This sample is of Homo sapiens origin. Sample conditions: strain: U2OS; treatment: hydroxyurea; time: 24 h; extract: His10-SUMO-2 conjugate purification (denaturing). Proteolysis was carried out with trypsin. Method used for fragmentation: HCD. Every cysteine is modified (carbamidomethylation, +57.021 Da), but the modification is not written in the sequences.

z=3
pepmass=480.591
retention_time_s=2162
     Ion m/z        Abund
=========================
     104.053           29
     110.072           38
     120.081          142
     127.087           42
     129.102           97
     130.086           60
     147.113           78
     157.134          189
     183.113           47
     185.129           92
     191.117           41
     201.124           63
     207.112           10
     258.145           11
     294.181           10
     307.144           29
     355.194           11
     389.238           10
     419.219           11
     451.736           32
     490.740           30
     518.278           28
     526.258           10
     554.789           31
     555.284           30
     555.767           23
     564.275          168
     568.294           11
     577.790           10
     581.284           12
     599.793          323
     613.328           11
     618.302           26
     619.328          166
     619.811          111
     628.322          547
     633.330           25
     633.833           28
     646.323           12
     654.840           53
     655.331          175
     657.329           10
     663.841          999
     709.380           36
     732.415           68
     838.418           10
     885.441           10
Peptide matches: {"IAFNREQRMFK": "99%"}
PTMs: none
Chemical formula: C64H102N20O16S
Explained intensity: 67%
Bonds covered: 7 of 10
Source protein: Methyl-CpG-binding domain protein 1 (MBD1, Q9UIS9)
Protein positions: 162-172
Species: Homo sapiens
Explained peaks:
  104.053 imm(M)
  120.081 imm(F)
  129.102 y1-H2O
  130.086 y1-NH3
  147.113 y1
  157.134 a2
  185.129 b2
  294.181 y2
  355.194 y5^2
  419.219 y9^3
  554.789 y8^2
  619.811 y9-NH3^2
  628.322 y9^2
  654.840 y10-H2O^2
  655.331 y10-NH3^2
  663.841 y10^2
  709.380 y5
  838.418 y6